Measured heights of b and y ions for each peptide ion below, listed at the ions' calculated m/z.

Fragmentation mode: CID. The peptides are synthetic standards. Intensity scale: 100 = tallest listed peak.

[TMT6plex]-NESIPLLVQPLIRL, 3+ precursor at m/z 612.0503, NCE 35
288.20:41.17 = y2;306.22:5.88 = y5++;370.24:11.76 = y6++;401.29:14.70 = y3
419.78:14.70 = y7++;473.26:8.82 = b2;476.32:14.70 = y8++;514.37:8.82 = y4
532.86:8.82 = y9++;560.29:14.70 = b3;581.39:100.00 = y10++;673.37:67.62 = b4
739.48:67.62 = y6;838.55:32.34 = y7;852.02:26.47 = b13++;883.51:23.53 = b6
951.63:5.88 = y8;996.59:23.53 = b7;1095.66:8.82 = b8;1223.72:8.82 = b9

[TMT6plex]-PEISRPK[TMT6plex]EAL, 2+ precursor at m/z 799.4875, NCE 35
455.27:4.21 = b6++;456.27:28.42 = b2;515.32:3.16 = y7++;569.35:14.73 = b3
571.86:20.00 = y8++;633.90:14.73 = b7++;636.38:1.05 = y9++;656.38:9.47 = b4
689.44:6.32 = y4;698.42:100.00 = b8++;733.94:60.01 = b9++;786.49:38.94 = y5
812.48:15.78 = b5;909.54:1.05 = b6;942.59:5.26 = y6;1029.63:17.90 = y7
1142.71:21.06 = y8;1271.75:4.21 = y9

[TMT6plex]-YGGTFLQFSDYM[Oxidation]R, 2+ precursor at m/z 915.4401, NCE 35
485.22:25.00 = y3;755.39:25.00 = b5;868.48:50.00 = b6;996.54:25.00 = b7
1345.66:100.00 = b10

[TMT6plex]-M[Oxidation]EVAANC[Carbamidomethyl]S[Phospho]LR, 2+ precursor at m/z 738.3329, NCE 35
288.20:93.99 = y2;365.14:3.00 = y5++;377.21:20.00 = b1;400.66:3.00 = y6++
436.18:2.00 = y7++;455.20:9.00 = y3;485.71:4.00 = y8++;506.25:48.00 = b2
550.23:6.00 = y9++;605.32:58.01 = b3;615.23:29.00 = y4;676.35:77.00 = b4
729.27:100.00 = y5;747.39:17.00 = b5;800.31:32.01 = y6;861.43:38.99 = b6
871.35:38.99 = y7;970.42:30.00 = y8;1021.46:16.00 = b7;1099.46:8.00 = y9
1188.46:3.00 = b8;1301.55:9.00 = b9

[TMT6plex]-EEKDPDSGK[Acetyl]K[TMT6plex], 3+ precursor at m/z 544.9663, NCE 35
188.64:2.00 = y1++;273.69:5.00 = y2++;302.21:3.00 = y3++;345.72:4.00 = y4++
359.21:9.00 = b1;366.19:8.00 = b4++;376.28:100.00 = y1;403.23:2.00 = y5++
414.72:7.00 = b5++;451.76:47.00 = y6++;472.23:50.98 = b6++;488.26:13.00 = b2
509.27:11.00 = y7++;515.75:22.00 = b7++;573.32:5.00 = y8++;603.40:96.00 = y3
616.35:12.00 = b3;629.31:26.00 = b9++;637.84:5.00 = y9++;690.43:37.99 = y4
731.38:54.98 = b4;805.46:6.00 = y5;828.43:2.00 = b5;902.51:5.00 = y6
943.46:5.00 = b6

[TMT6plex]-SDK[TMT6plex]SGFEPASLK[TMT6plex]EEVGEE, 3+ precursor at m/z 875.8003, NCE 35
317.20:2.20 = b1;334.12:1.10 = y3;395.25:3.30 = b3++;432.23:51.64 = b2
433.19:12.08 = y4;438.76:3.30 = b4++;467.27:4.40 = b5++;540.81:17.58 = b6++
562.24:2.20 = y5;605.33:84.60 = b7++;624.83:1.10 = y9++;653.86:9.89 = b8++
660.35:1.10 = y10++;689.37:29.67 = b9++;691.28:2.20 = y6;708.87:6.59 = y11++
789.49:12.08 = b3;846.93:1.10 = y13++;876.52:5.49 = b4;918.96:2.20 = y15++
933.54:2.20 = b5;968.06:6.59 = b12++;1032.58:7.69 = b13++;1048.54:12.08 = y7
1080.61:4.40 = b6;1097.59:100.00 = y16++;1146.64:7.69 = b15++;1155.10:14.28 = y17++
1161.62:15.38 = y8;1175.15:2.20 = b16++;1209.65:13.18 = b7;1239.67:2.20 = b17++
1248.65:12.08 = y9;1319.69:3.30 = y10;1377.74:1.10 = b9;1416.74:34.07 = y11
1545.78:3.30 = y12;1692.85:1.10 = y13;1749.87:2.20 = y14;1836.91:1.10 = y15

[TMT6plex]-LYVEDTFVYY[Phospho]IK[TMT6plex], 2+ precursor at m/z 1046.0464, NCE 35
343.25:18.01 = b1;376.28:49.00 = y1;489.36:20.00 = y2;506.32:34.01 = b2
571.30:1.00 = y6++;605.39:26.00 = b3;621.82:1.00 = y7++;732.39:26.00 = y3
734.43:35.01 = b4;743.86:2.00 = y9++;793.39:2.00 = y10++;849.46:100.00 = b5
874.92:8.00 = y11++;895.45:83.01 = y4;950.50:31.01 = b6;994.52:50.00 = y5
1097.57:29.00 = b7;1141.59:28.00 = y6;1196.64:48.00 = b8;1242.64:64.99 = y7
1357.66:20.00 = y8;1359.70:25.00 = b9;1486.71:8.00 = y9;1585.78:15.00 = y10
1602.73:12.00 = b10;1715.82:18.01 = b11;1748.84:10.00 = y11

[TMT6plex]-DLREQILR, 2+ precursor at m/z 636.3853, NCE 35
345.20:13.00 = b1;407.75:1.00 = y6++;436.25:1.00 = b5++;458.28:1.00 = b2
464.29:100.00 = y7++;492.79:1.00 = b6++;529.35:7.00 = y4;549.33:6.00 = b7++
614.38:10.00 = b3;658.39:4.00 = y5;743.42:4.00 = b4;927.57:13.00 = y7
984.57:1.00 = b6;1097.65:7.00 = b7

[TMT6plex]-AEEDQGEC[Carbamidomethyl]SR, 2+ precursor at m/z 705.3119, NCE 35
262.15:1.00 = y2;301.21:4.00 = b1;422.18:9.00 = y3;430.25:11.00 = b2
551.22:2.00 = y4;555.21:1.00 = y9++;559.29:13.00 = b3;608.25:6.00 = y5
674.32:100.00 = b4;736.30:62.99 = y6;802.38:8.00 = b5;851.33:12.00 = y7
859.40:7.00 = b6;980.37:9.00 = y8;988.44:18.99 = b7;1109.42:6.00 = y9
1148.47:3.00 = b8;1235.50:7.00 = b9

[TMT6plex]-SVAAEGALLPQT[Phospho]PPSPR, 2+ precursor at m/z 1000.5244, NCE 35
317.20:4.00 = b1;359.20:5.00 = y3;416.27:7.00 = b2;456.26:2.00 = y4
487.31:6.00 = b3;536.76:2.00 = y9++;553.31:100.00 = y5;558.34:5.00 = b4
593.30:2.00 = y10++;628.82:26.00 = y11++;657.33:2.00 = y12++;687.39:11.00 = b5
721.86:1.00 = y13++;734.32:3.00 = y6;744.41:5.00 = b6;757.37:1.00 = y14++
792.89:3.00 = y15++;815.45:16.00 = b7;842.43:2.00 = y16++;862.38:5.00 = y7
928.53:37.01 = b8;959.43:46.00 = y8;1041.61:79.00 = b9;1072.52:10.00 = y9
1185.60:4.00 = y10;1256.64:3.00 = y11;1266.73:3.00 = b11;1313.66:5.00 = y12
1442.70:1.00 = y13;1513.74:1.00 = y14;1584.78:3.00 = y15;1641.85:3.00 = b14
1683.85:2.00 = y16;1728.88:1.00 = b15;1825.93:1.00 = b16

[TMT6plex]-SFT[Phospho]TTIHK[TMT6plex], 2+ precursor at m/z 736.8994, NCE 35
317.20:2.00 = b1;376.28:23.00 = y1;464.27:4.00 = b2;513.33:16.00 = y2
549.27:5.00 = b7++;578.80:3.00 = y7++;626.42:7.00 = y3;645.28:2.00 = b3
727.47:100.00 = y4;828.51:32.01 = y5;847.38:1.00 = b5;960.46:2.00 = b6
1097.52:12.00 = b7;1156.60:1.00 = y7

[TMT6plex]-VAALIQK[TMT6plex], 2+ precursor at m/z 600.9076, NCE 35
329.24:60.01 = b1;376.28:62.99 = y1;400.28:48.00 = b2;401.27:4.00 = y5++
471.31:74.02 = b3;504.33:60.99 = y2;584.40:79.98 = b4;617.42:64.99 = y3
697.48:56.98 = b5;730.50:58.01 = y4;801.54:56.01 = y5;825.54:33.01 = b6
872.58:100.00 = y6